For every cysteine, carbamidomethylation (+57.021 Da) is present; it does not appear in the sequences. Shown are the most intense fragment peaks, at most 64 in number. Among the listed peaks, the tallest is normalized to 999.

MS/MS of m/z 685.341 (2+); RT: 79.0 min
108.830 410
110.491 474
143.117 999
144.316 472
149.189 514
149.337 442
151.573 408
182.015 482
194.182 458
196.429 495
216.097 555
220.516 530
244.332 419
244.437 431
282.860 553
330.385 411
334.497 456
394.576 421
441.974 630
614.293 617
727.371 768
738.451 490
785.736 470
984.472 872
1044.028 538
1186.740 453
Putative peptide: GISQEQLFEYR (0.90)
Mods: none
Calculated monoisotopic mass: 1368.6674 Da
Matched intensity: 24%
Bonds covered: 3 of 10
Organism: Sparus aurata
Measured neutral mass: 1368.667 Da
Order not shown by the fragments: G1-Q4, E5-Q6, F8-R11
Peak assignments: 143.12: a2, 614.29: y4, 727.37: y5, 984.47: y7

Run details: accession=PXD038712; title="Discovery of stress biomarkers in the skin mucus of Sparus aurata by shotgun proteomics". The sample derives from Sparus aurata. Sample conditions: material: skin mucus; treatment: hypoxia. The digestion used trypsin. Run on Q Exactive.